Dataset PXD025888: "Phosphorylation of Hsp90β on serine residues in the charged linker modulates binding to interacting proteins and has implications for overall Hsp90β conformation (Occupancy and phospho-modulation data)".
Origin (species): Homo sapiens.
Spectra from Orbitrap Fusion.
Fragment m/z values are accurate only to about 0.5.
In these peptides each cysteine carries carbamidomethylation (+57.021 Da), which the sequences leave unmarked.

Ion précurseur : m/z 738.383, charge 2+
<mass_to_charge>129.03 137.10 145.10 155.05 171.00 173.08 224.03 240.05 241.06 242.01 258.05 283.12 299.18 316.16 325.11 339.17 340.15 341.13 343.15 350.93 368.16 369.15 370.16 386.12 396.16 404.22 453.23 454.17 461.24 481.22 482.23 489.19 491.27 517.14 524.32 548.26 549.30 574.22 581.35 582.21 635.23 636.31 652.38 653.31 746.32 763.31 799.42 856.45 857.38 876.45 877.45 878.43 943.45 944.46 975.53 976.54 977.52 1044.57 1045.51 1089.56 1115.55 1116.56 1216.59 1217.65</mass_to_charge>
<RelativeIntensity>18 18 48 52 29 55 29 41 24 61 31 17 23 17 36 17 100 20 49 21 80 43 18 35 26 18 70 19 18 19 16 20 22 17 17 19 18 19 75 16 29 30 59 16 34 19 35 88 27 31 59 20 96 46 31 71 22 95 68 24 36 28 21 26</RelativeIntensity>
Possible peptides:
1. ATSTATSGFAGAIGQK[Label:13C(6)15N(2)] 99%
Elemental formula: C56[13C]6H102N16[15N]2O23
Stretches of unproven order: A1-T2
Matched peaks: 155.05: y1; 283.12: y2; 340.15: y3; 453.23: y4; 524.32: y5; 581.35: y6; 652.38: y7; 799.42: y8; 856.45: y9; 943.45: y10; 1044.57: y11; 1115.55: y12; 1216.59: y13; 173.08: b2; 137.10: y1-H2O; 635.23: y7-NH3; 242.01: b3-H2O; 343.15: b4-H2O; 145.10: a2; 404.22: a5; 454.17: y4 13C; 582.21: y6 13C; 653.31: y7 13C; 857.38: y9 13C; 944.46: y10 13C; 1045.51: y11 13C; 1116.56: y12 13C